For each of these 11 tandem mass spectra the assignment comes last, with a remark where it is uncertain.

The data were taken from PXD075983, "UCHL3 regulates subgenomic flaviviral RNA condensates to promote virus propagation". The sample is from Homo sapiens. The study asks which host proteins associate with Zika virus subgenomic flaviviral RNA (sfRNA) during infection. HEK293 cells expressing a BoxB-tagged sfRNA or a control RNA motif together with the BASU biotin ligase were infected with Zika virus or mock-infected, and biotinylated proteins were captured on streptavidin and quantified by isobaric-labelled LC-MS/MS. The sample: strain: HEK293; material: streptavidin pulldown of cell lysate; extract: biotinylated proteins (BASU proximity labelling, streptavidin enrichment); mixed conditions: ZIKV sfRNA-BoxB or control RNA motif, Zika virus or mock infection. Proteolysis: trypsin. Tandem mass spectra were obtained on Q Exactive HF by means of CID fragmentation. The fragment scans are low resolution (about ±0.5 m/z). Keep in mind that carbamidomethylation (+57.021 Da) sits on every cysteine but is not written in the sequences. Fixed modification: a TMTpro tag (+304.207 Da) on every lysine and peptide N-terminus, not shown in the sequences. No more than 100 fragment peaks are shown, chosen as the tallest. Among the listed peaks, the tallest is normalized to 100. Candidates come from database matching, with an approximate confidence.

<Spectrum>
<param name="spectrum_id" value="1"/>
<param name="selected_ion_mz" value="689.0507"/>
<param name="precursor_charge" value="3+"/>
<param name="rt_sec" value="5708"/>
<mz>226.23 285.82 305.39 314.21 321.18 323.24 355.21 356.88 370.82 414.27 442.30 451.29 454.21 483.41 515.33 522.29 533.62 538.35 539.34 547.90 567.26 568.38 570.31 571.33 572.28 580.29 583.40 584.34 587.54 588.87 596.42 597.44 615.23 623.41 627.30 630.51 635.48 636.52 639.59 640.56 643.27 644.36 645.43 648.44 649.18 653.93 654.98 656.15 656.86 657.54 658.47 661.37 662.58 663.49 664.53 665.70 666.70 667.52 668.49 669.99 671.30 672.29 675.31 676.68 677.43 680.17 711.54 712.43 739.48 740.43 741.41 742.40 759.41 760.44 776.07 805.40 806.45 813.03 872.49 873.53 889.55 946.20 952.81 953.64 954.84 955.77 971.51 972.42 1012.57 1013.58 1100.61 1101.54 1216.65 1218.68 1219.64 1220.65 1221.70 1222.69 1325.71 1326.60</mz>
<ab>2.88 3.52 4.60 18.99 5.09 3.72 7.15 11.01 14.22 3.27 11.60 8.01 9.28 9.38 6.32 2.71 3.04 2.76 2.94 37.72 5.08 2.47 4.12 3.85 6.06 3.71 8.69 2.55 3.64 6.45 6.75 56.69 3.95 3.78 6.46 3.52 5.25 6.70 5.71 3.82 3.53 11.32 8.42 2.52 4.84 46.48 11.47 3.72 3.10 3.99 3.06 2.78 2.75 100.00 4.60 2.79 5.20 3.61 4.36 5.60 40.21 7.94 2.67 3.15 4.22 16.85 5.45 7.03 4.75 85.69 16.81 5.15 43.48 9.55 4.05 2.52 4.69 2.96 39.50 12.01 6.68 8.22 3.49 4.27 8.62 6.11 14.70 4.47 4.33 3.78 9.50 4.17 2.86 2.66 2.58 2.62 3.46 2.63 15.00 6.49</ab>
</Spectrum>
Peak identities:
515.33: y4
644.36: y5
759.41: y6
872.49: y7
971.51: y8
1100.61: y9
1325.71: y11
663.49: y11²⁺
442.30: b1
570.31: b2
314.21: b3²⁺
740.43: b4
370.82: b4²⁺
483.41: b6²⁺
547.90: b7²⁺
597.44: b8²⁺
653.93: b9²⁺
889.55: b13²⁺
946.20: b14²⁺
414.27: a1
760.44: y6 M+1
873.53: y7 M+1
972.42: y8 M+1
1101.54: y9 M+1
1326.60: y11 M+1
Proposed peptide: HQGLPQEVLN(deam)ENLLR
Reliability: 0.98
Also possible: none
Calculated monoisotopic mass: 2064.1288 Da; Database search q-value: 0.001; From protein: Alpha-S1-casein (CSN1S1, P02662)

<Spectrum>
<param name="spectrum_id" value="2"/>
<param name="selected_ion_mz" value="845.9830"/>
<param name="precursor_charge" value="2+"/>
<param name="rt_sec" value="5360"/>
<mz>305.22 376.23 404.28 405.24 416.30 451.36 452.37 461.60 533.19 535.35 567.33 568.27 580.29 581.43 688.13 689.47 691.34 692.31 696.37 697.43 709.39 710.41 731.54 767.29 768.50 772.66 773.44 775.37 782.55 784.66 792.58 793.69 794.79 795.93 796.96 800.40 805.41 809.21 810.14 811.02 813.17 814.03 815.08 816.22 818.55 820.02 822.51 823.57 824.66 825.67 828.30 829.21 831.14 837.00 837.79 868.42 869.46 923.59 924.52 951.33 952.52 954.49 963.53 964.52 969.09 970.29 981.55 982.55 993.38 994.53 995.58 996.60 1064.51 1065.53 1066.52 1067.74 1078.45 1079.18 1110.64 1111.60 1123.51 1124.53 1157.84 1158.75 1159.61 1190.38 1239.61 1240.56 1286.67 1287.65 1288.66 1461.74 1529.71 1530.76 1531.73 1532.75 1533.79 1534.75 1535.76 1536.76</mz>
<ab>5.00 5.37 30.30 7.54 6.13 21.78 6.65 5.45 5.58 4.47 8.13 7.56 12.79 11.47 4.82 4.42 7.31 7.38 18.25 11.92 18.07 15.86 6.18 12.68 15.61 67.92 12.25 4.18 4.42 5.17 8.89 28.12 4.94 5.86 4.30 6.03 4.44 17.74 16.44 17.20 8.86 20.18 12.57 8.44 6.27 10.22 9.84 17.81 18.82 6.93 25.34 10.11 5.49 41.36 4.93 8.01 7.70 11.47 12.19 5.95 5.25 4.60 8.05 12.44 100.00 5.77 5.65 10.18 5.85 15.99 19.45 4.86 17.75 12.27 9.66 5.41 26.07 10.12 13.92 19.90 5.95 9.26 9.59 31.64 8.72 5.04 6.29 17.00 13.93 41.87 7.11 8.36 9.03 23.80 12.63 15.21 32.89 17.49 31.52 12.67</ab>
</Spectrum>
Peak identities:
451.36: y1
580.29: y2
709.39: y3
822.51: y4
923.59: y5
994.53: y6
1123.51: y7
1286.67: y8
404.28: b1
567.33: b2
696.37: b3
767.29: b4
868.42: b5
981.55: b6
1110.64: b7
1239.61: b8
691.34: y3-H2O
692.31: y3-NH3
805.41: y4-NH3
963.53: b6-H2O
376.23: a1
405.24: b1 M+1
452.37: y1 M+1
Proposed peptide: VYEATIEEK selected as M+1
Reliability: 0.99
Also possible: none
Calculated monoisotopic mass: 1688.9482 Da; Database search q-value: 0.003; From protein: Probable helicase with zinc finger domain (HELZ, P42694)

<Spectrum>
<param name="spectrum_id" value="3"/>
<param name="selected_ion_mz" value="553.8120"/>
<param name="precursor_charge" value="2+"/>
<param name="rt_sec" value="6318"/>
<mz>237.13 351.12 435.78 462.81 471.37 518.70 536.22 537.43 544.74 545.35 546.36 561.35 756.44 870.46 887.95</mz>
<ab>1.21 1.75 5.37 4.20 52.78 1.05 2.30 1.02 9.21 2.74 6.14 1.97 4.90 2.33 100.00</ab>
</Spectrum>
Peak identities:
237.13: y2
351.12: y3
561.35: y5
546.36: b3
756.44: b5
870.46: b6
544.74: precursor-H2O²⁺
Proposed peptide: GPSPINAF
Reliability: 0.85
Also possible: none
Calculated monoisotopic mass: 1105.6092 Da; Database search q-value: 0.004; From protein: Trinucleotide repeat-containing gene 6A protein (TNRC6A, Q8NDV7)

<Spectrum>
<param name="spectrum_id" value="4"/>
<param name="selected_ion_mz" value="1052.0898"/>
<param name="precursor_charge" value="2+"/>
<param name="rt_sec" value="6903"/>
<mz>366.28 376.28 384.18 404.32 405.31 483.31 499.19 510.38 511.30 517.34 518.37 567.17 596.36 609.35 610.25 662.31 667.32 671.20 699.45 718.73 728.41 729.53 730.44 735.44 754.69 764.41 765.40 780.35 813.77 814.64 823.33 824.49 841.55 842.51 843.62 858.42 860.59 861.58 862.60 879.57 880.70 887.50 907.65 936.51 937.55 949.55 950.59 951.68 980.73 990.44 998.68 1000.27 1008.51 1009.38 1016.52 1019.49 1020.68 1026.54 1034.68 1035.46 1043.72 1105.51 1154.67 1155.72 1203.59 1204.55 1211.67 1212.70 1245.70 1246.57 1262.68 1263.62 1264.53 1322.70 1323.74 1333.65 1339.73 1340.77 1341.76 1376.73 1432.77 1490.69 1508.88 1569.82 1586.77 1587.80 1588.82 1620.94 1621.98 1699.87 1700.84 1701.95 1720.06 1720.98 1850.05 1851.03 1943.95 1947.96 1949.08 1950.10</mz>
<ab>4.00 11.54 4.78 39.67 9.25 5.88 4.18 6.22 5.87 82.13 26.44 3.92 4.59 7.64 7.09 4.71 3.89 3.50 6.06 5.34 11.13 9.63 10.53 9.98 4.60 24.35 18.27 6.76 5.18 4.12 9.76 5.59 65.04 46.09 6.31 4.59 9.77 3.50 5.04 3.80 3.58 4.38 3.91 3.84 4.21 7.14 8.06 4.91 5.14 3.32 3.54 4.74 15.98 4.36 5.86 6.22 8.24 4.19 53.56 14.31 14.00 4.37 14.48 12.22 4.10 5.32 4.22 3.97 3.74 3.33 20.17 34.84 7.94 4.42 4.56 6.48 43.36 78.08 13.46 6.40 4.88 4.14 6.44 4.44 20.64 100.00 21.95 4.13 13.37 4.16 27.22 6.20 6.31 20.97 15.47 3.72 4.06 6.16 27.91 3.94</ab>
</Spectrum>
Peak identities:
384.18: y3
483.31: y4
667.32: y6
764.41: y7
949.55: y9
1262.68: y12
1586.77: y15
1699.87: y16
404.32: b1
517.34: b2
728.41: b4
841.55: b5
1154.67: b8
1211.67: b9
1339.73: b10
1620.94: b13
1720.06: b14
1947.96: b16
1569.82: y15-NH3
1008.51: b7-NH3
1322.70: b10-NH3
376.28: a1
405.31: b1 M+1
518.37: b2 M+1
1009.38: b7-NH3 M+1
1155.72: b8 M+1
1212.70: b9 M+1
1323.74: b10-NH3 M+1
Proposed peptide: VIPNLPSEGQPALVEVH
Reliability: 0.99
Also possible: none
Calculated monoisotopic mass: 2102.1696 Da; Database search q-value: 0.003; From protein: Protein transport protein Sec16A (SEC16A, O15027)

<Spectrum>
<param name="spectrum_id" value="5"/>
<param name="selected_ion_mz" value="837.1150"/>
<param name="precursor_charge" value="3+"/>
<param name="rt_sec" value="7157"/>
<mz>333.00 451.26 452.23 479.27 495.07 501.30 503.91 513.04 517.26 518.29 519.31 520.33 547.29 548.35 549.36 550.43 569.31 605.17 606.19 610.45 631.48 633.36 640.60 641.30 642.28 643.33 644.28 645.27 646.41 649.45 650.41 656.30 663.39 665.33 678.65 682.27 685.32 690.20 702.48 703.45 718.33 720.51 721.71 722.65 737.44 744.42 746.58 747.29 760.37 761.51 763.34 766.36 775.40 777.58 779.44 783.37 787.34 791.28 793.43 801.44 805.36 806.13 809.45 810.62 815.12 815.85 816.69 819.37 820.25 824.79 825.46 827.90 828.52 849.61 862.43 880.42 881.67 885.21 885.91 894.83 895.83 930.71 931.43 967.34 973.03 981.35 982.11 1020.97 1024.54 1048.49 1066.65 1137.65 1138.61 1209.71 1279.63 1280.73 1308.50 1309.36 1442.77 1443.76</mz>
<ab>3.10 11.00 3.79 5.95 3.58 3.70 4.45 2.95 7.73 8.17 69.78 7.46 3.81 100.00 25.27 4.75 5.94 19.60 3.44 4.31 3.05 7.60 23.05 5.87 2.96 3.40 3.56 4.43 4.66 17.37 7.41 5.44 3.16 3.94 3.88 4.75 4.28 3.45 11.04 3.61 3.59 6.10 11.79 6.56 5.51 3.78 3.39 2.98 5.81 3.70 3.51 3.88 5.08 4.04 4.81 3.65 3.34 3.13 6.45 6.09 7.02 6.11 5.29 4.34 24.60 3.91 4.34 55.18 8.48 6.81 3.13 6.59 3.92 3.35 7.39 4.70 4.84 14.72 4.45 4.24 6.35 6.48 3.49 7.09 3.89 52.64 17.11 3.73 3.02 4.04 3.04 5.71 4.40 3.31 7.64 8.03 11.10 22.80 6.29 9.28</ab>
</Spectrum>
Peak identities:
451.26: y1
548.35: y2
649.45: y3
720.51: y4
880.42: y5
1066.65: y7
656.30: b3
1024.54: b7
1137.65: b8
605.17: b9²⁺
1279.63: b10
640.60: b10²⁺
1442.77: b11
721.71: b11²⁺
815.12: b13²⁺
981.35: b16²⁺
702.48: y4-H2O
452.23: y1 M+1
549.36: y2 M+1
650.41: y3 M+1
1138.61: b8 M+1
Proposed peptide: YSTPASLLAAYDACATPK selected as M+1
Reliability: 0.99
Also possible: none
Calculated monoisotopic mass: 2507.3227 Da; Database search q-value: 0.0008; From protein: Structure-specific endonuclease subunit MUS81 (MUS81, Q96NY9)

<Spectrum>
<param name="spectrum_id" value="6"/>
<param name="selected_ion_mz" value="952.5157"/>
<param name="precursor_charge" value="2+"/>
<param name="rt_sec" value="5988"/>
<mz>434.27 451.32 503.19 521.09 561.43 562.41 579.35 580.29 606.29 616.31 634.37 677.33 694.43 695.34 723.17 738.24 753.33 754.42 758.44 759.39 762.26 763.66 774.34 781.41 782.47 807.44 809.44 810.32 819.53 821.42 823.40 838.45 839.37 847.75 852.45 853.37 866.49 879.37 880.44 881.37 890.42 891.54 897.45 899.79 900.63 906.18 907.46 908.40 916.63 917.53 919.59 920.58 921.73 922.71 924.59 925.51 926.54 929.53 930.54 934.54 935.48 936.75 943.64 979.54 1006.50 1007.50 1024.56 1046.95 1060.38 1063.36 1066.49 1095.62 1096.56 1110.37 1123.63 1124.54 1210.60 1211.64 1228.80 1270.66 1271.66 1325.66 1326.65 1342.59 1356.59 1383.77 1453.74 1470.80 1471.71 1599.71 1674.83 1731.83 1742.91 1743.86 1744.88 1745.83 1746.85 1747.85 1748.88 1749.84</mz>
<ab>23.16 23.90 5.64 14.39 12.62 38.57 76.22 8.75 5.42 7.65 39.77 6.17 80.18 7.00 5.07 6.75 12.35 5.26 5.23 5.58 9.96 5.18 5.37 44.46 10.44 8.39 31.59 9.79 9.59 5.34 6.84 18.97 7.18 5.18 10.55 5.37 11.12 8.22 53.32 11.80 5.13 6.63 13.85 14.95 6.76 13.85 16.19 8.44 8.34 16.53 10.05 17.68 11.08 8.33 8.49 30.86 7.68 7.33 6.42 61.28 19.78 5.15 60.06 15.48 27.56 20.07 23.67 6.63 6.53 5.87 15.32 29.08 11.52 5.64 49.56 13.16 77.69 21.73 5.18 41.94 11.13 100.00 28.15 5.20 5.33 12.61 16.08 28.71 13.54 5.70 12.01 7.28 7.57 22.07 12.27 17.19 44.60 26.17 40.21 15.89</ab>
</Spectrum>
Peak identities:
451.32: y1
579.35: y2
694.43: y3
809.44: y4
880.44: y5
979.54: y6
1066.49: y7
1123.63: y8
1270.66: y9
1383.77: y10
1470.80: y11
434.27: b1
634.37: b3
781.41: b4
838.45: b5
925.51: b6
1024.56: b7
1095.62: b8
1210.60: b9
1325.66: b10
1453.74: b11
561.43: y2-H2O
677.33: y3-NH3
503.19: b2-H2O
616.31: b3-H2O
821.42: b5-NH3
907.46: b6-H2O
1006.50: b7-H2O
606.29: a3
562.41: y8²⁺ or y2-NH3
943.64: precursor-H2O²⁺
580.29: y2 M+1
695.34: y3 M+1
782.47: b4 M+1
810.32: y4 M+1
839.37: b5 M+1
881.37: y5 M+1
908.40: b6-H2O M+1
926.54: b6 M+1
1007.50: b7-H2O M+1
1096.56: b8 M+1
1124.54: y8 M+1
1211.64: b9 M+1
1271.66: y9 M+1
1326.65: b10 M+1
1471.71: y11 M+1
Proposed peptide: ESLFGSVADDQK
Reliability: 0.99
Also possible: none
Calculated monoisotopic mass: 1903.0184 Da; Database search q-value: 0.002

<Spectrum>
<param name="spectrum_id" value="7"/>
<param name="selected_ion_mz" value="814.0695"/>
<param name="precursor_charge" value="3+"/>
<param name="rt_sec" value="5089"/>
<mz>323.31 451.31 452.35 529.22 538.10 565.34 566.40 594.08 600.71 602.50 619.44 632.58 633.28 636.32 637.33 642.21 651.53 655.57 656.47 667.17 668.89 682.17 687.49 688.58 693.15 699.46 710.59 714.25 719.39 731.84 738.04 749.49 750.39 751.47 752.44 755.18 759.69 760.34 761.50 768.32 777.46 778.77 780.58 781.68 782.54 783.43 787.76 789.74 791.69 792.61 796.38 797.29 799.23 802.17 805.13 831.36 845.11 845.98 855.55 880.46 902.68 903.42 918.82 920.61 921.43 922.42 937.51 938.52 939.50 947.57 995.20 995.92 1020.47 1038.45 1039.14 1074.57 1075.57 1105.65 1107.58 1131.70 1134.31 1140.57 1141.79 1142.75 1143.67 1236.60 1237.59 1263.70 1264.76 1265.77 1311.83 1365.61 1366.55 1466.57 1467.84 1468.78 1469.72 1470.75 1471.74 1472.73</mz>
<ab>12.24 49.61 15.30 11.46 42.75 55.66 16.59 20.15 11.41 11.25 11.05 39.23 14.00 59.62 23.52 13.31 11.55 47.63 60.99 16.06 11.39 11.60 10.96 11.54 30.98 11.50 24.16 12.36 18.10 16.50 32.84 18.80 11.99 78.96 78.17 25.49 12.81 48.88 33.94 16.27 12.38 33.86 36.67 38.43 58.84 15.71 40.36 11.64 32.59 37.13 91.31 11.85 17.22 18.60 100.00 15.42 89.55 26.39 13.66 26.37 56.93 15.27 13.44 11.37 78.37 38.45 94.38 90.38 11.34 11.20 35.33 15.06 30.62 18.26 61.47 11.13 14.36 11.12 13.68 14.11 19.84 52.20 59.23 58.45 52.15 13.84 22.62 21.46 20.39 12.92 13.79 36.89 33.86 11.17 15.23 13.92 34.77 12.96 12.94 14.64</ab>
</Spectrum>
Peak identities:
451.31: y1
565.34: y2
751.47: y3
880.46: y4
937.51: y5
1074.57: y6
602.50: y7²⁺
667.17: y8²⁺
710.59: y9²⁺
760.34: y10²⁺
902.68: y13²⁺
636.32: b3
749.49: b4
921.43: b6
1020.47: b7
1107.58: b8
1236.60: b9
1365.61: b10
780.58: b12²⁺
845.11: b13²⁺
995.20: b15²⁺
903.42: b6-H2O
452.35: y1 M+1
566.40: y2 M+1
637.33: b3 M+1
922.42: b6 M+1
1366.55: b10 M+1
Proposed peptide: ESDLGDVSEEHGEWNK selected as M+1
Reliability: 0.99
Also possible: none
Calculated monoisotopic mass: 2438.1847 Da; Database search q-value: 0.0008; From protein: Centrosomal protein of 97 kDa (CEP97, Q8IW35)

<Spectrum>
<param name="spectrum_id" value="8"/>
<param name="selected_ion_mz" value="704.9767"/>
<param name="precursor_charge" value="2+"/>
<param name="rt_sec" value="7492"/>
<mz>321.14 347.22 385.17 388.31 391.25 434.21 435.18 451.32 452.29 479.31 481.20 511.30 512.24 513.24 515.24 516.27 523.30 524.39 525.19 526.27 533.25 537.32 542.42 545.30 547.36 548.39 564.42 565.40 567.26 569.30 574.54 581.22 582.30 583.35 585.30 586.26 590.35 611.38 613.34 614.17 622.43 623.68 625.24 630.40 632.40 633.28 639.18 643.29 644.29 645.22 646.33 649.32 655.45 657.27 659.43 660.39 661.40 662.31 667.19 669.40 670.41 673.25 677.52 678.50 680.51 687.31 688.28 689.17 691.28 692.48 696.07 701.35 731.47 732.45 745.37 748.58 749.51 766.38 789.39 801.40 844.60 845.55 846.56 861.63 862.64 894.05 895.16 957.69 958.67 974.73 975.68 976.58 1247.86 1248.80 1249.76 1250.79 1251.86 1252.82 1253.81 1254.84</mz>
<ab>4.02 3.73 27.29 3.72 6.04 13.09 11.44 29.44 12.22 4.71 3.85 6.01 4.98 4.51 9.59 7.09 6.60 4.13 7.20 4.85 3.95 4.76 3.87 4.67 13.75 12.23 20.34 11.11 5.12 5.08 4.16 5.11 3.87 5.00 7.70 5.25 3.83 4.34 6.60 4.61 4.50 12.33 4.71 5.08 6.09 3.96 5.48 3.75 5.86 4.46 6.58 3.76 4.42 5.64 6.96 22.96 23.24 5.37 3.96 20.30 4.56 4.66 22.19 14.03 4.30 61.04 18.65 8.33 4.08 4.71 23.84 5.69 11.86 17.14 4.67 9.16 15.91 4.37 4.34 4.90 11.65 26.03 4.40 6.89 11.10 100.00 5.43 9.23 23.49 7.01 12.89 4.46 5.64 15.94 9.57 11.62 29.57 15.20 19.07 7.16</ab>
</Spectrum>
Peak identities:
451.32: y1
564.42: y2
677.52: y3
748.58: y4
861.63: y5
974.73: y6
434.21: b1
547.36: b2
660.39: b3
731.47: b4
844.60: b5
632.40: a3
957.69: b6 or y6-NH3
452.29: y1 M+1
Proposed peptide: ELLALLK selected as M+1
Reliability: 0.25
Also possible: EILAILK selected as M+1, probability 0.25; EILALLK selected as M+1, probability 0.25; ELIALLK selected as M+1, probability 0.25

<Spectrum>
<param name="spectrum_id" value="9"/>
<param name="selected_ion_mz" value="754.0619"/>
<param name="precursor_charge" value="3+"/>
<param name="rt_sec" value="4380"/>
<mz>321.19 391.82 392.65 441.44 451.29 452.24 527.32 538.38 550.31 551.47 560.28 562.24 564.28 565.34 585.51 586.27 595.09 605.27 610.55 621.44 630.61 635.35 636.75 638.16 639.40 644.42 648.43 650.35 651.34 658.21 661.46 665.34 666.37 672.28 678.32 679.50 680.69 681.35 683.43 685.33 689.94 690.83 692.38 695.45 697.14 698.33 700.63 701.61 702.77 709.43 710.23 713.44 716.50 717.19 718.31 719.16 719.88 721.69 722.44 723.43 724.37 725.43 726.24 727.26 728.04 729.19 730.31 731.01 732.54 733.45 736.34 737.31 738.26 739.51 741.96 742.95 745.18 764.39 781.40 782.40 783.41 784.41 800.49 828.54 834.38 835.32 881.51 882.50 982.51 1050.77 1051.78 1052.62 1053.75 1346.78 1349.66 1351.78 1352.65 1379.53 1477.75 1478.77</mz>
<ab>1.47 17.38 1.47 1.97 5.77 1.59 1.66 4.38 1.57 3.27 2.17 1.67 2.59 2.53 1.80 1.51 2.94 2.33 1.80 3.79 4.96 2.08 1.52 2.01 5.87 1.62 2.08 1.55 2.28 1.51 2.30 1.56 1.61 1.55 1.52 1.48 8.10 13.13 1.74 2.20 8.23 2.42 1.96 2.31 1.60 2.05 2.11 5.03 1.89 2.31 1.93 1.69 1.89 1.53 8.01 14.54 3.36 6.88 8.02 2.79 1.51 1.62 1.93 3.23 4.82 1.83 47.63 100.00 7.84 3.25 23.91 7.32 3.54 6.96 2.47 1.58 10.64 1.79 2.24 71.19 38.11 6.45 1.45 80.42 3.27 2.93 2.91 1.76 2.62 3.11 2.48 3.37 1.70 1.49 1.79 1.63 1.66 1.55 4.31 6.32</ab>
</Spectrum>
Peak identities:
451.29: y1
538.38: y2
685.33: y3
782.40: y4
391.82: y4²⁺
881.51: y5
982.51: y6
621.44: y9²⁺
834.38: b5
560.28: b8²⁺
639.40: b10²⁺
689.94: b11²⁺
1477.75: b12
739.51: b12²⁺
680.69: b11-H2O²⁺
730.31: b12-H2O²⁺
452.24: y1 M+1
783.41: y4 M+1
882.50: y5 M+1
Proposed peptide: AAEEEPSTSATVPM(ox)SK selected as M+1
Reliability: 0.90
Also possible: none
Calculated monoisotopic mass: 2258.1597 Da; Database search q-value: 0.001; From protein: RING-type E3 ubiquitin-protein ligase PPIL2 (PPIL2, Q13356)

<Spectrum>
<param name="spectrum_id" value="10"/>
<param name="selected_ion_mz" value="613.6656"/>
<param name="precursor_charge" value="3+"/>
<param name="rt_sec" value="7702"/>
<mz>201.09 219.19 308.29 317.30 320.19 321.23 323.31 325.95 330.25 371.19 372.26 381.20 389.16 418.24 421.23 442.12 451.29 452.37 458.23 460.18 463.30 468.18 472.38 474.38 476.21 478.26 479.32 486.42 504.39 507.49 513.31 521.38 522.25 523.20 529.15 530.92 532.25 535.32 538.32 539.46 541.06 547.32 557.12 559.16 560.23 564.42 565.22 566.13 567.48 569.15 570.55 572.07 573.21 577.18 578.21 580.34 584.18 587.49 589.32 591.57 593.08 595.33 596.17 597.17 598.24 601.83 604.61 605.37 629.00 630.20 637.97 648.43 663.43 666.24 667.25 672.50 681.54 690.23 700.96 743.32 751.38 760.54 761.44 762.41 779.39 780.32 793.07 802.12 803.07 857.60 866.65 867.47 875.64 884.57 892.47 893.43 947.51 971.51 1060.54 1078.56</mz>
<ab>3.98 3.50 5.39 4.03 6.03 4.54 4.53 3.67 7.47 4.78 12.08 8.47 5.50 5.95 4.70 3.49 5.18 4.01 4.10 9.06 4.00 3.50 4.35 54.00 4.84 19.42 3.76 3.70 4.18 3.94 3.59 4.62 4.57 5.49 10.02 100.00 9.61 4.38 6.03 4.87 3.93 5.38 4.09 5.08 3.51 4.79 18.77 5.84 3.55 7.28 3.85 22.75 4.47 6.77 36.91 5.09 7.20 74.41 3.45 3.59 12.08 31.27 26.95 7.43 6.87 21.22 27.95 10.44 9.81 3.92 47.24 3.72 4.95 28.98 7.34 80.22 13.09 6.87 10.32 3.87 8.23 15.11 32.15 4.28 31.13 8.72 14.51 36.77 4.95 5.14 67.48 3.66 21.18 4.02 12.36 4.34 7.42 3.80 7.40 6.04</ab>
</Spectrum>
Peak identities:
219.19: y2
320.19: y3
421.23: y4
478.26: y5
565.22: y6
666.24: y7
779.39: y8
892.47: y9
1078.56: y10
418.24: b1
532.25: b2
761.44: b4
947.51: b5
474.38: b5²⁺
587.49: b7²⁺
637.97: b8²⁺
681.54: b9²⁺
760.54: b11²⁺
875.64: b13²⁺
201.09: y2-H2O
460.18: y5-H2O
629.00: b8-H2O²⁺
672.50: b9-H2O²⁺
700.96: b10-H2O²⁺
751.38: b11-H2O²⁺
802.12: b12-H2O²⁺
866.65: b13-H2O²⁺
504.39: a2
381.20: b4²⁺ or y8-H2O²⁺
530.92: b6²⁺ or y10-H2O²⁺
479.32: y5 M+1
566.13: y6 M+1
667.25: y7 M+1
762.41: b4 M+1
780.32: y8 M+1
893.43: y9 M+1
Proposed peptide: INTQWLLTSGTTEA
Reliability: 0.90
Also possible: none
Calculated monoisotopic mass: 1837.9746 Da; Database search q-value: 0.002; From protein: Streptavidin (P22629)

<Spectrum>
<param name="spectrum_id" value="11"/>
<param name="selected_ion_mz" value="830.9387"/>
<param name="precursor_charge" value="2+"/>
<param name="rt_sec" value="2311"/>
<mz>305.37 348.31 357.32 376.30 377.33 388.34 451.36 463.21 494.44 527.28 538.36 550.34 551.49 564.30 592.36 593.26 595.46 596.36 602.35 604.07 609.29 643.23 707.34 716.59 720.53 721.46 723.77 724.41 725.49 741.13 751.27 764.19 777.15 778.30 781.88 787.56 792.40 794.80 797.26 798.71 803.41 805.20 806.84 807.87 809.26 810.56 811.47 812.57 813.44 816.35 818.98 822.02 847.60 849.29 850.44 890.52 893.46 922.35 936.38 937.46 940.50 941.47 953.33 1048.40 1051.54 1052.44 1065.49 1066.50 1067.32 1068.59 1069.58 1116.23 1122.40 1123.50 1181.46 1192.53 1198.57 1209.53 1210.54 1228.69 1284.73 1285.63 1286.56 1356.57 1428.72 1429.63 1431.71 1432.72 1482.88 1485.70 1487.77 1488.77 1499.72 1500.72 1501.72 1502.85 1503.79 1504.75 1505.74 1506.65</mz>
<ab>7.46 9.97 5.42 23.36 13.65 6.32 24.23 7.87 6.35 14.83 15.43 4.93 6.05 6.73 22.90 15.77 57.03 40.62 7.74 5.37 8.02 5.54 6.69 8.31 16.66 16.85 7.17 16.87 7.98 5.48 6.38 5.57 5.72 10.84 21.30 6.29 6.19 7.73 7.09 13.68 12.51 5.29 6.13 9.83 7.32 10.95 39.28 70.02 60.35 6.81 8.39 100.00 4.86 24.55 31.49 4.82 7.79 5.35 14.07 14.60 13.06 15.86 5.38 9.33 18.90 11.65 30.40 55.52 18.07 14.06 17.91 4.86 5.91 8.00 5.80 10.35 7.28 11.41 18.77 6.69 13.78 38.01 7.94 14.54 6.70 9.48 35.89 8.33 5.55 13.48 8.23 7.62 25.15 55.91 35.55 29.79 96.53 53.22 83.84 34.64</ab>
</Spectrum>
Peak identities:
451.36: y1
538.36: y2
595.46: y3
724.41: y4
811.47: y5
940.50: y6
1068.59: y7
1284.73: y9
376.30: b1
463.21: b2
592.36: b3
720.53: b4
936.38: b6
1065.49: b7
1209.53: b9
707.34: y4-NH3
1051.54: y7-NH3
1192.53: b9-NH3
348.31: a1
564.30: a3
725.49: y4 M+1
1052.44: y7-NH3 M+1
Proposed peptide: ASEQESEGSK selected as M+1
Reliability: 0.98
Also possible: none
Calculated monoisotopic mass: 1658.8608 Da; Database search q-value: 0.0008; From protein: AT-rich interactive domain-containing protein 5B (ARID5B, Q14865)